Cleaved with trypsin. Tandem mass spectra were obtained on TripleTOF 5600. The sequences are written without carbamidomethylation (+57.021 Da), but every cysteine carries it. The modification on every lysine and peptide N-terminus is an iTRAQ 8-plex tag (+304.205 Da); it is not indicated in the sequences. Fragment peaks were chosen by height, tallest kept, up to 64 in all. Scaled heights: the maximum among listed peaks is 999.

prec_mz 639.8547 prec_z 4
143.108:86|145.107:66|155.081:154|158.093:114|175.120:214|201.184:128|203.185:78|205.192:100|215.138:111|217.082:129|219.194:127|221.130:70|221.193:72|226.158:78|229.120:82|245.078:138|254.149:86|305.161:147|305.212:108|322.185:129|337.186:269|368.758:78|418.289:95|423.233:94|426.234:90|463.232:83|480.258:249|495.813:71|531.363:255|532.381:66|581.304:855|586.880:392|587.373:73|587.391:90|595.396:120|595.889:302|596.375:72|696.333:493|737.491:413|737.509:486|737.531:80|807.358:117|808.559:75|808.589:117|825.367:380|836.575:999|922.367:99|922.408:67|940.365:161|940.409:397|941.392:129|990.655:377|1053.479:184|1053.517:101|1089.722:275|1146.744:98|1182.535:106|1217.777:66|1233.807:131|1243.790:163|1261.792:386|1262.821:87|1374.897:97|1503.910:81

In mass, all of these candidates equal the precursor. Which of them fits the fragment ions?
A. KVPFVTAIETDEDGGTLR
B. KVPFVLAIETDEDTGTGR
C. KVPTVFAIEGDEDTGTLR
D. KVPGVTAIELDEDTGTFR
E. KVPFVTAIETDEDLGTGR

Choice D (KVPGVTAIELDEDTGTFR). Matched b and y fragment ions: 3 for A, 3 for B, 3 for C, 18 for D and 3 for E.

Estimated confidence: 99%
Assigned peaks:
b2	836.575
y5	581.304
y6	696.333
b1	737.509
y8	940.409
b6-18^2+	586.880
b7	1261.792
y7	825.367
b4	990.655
b6^2+	595.889
b5	1089.722
y4	480.258
y1	175.120
y9	1053.479
b7-18	1243.790
internal PG	155.081
y2-17	305.161
internal DE	245.078
a7	1233.807
internal DT	217.082
y2	322.185
y7-18	807.358
a2	808.589
y1-17	158.093
whole tag	305.212
y10	1182.535
b8	1374.897
y3	423.233
internal PGVTA	426.234
internal VPG	254.149
y4-17	463.232
internal LD	229.120
b9	1503.910
b6-17^2+	587.373
y8-18	922.408